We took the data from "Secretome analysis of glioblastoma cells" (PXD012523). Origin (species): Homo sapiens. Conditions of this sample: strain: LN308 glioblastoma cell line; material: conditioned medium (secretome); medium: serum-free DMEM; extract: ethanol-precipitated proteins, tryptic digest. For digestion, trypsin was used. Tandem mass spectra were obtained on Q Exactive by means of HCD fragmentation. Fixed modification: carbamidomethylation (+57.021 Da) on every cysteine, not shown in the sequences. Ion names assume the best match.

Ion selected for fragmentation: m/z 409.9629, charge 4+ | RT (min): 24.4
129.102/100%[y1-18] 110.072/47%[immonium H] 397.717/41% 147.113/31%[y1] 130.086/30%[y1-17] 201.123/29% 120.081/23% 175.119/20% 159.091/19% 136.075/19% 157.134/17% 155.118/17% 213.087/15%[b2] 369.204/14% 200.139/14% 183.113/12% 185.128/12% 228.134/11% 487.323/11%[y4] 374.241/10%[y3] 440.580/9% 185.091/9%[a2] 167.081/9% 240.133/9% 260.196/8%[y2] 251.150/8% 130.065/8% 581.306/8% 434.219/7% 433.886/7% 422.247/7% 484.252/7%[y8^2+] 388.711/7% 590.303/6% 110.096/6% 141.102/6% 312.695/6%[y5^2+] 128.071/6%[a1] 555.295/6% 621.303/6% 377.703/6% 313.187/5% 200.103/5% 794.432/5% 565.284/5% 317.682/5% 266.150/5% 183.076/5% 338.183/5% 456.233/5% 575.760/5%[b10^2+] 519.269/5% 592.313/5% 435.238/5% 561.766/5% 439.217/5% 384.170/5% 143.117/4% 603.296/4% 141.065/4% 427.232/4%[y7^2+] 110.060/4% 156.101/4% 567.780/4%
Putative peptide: (+26)-EGVKTENNDHINLK (highly likely)
Calculated mass: 1635.8216 Da
Precursor mass error: +0.5 ppm
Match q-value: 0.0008
Protein match: Small ubiquitin-related modifier 2 (SUMO2, P61956)
Position in protein: 8-21
Species: Homo sapiens
Measured neutral mass: 1635.822 Da